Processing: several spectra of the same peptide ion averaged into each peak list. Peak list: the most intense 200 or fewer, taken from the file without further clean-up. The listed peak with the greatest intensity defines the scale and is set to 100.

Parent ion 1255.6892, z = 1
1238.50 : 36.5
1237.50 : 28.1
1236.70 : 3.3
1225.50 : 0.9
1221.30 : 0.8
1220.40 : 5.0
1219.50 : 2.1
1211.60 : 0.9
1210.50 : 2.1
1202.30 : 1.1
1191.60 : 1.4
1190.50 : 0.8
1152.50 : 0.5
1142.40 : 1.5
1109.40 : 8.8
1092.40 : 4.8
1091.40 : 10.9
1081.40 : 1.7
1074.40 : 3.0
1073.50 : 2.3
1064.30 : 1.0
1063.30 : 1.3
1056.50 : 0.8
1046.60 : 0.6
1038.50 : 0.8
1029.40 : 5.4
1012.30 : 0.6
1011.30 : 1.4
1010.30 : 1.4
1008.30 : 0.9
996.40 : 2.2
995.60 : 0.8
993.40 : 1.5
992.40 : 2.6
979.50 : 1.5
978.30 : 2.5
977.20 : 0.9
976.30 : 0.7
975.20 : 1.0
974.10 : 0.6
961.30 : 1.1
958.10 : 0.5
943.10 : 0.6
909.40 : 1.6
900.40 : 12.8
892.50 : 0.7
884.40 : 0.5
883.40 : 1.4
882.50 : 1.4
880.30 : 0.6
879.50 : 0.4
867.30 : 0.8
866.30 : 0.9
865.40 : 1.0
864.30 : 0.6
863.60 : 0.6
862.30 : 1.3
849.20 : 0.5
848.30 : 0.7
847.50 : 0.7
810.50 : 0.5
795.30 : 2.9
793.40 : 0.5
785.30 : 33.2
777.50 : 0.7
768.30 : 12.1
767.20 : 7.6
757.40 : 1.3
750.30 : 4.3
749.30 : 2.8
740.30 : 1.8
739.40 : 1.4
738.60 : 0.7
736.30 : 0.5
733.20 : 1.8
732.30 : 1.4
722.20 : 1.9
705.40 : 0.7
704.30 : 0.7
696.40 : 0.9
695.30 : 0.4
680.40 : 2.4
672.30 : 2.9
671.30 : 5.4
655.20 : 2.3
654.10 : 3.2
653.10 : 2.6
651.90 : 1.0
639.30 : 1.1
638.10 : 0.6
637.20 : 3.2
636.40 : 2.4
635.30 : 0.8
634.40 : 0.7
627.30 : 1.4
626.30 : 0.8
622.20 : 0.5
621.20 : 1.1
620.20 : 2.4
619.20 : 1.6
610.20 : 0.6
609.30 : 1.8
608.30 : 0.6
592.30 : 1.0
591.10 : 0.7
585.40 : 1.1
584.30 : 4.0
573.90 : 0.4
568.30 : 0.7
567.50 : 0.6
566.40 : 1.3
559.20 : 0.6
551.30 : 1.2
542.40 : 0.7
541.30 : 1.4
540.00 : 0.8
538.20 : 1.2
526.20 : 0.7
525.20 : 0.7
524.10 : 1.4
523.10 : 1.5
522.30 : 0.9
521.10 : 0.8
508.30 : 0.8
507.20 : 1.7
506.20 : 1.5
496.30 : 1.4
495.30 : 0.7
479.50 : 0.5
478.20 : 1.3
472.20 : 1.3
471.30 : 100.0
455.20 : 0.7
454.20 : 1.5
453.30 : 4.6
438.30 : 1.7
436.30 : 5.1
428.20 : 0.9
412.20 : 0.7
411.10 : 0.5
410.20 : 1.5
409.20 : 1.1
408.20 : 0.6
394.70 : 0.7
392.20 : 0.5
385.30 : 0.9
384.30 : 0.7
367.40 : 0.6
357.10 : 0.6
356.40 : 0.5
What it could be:
#1 ILEDNSIPQVK [99%]
Modified residues: none | Formula: C55H94N14O19 | Calculated monoisotopic mass: 1254.6820 Da | Matched intensity: 58% | Bonds covered: 3 of 10 | Organism: Rattus norvegicus | Order not shown by the fragments: I1-E3, D4-S6, I7-V10
Fragment assignments:
471.30: y4 or b4
584.30: y5
585.40: y5 isotope
768.30: y7-NH3 or b7-NH3
785.30: y7 or b7
900.40: y8
992.40: b9-H2O
993.40: b9-H2O isotope
1091.40: b10-H2O
1092.40: b10-H2O isotope
1109.40: b10
1237.50: p-H2O
1238.50: p-NH3

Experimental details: Sampled organism(s): Rattus norvegicus. Fragmentation was done with CID. Expect fragment mass errors of up to 0.5 m/z.